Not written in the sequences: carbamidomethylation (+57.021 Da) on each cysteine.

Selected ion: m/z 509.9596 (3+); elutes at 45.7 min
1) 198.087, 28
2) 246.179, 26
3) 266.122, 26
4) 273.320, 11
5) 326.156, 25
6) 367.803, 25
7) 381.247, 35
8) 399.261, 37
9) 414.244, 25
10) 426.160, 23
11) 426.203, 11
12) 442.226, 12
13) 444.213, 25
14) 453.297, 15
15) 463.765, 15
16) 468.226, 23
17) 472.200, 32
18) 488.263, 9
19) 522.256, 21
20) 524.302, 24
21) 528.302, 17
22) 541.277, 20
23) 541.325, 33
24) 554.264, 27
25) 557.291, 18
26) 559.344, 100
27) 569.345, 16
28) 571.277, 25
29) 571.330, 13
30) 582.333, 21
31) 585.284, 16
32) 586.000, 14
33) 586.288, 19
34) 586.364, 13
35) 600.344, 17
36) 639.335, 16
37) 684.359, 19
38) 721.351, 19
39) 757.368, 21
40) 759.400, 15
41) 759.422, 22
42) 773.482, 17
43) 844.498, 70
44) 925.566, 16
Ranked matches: {"IEGGEVVATLIAEVK": "highly likely"}
Molecular formula: C68H118N16O23
Monoisotopic mass: 1526.8556 Da
Explained intensity: 37%
Cleavages seen: 5 of 14
Neutral mass: 1526.857 Da
Annotated peaks: 246.18 y2, 559.34 y5, 773.48 y7, 844.50 y8, 585.28 b6, 684.36 b7, 541.33 y5-H2O, 414.24 y8-NH3++, 925.57 y9-H2O, 557.29 a6, 399.26 internal ATLI

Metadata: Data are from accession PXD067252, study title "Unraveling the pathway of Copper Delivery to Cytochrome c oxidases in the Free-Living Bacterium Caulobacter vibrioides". This sample is of Caulobacter vibrioides NA1000 origin. Sample conditions: strain: NA1000; material: whole cells. Enzyme used for proteolysis: trypsin. The instrument in this experiment was timsTOF Pro.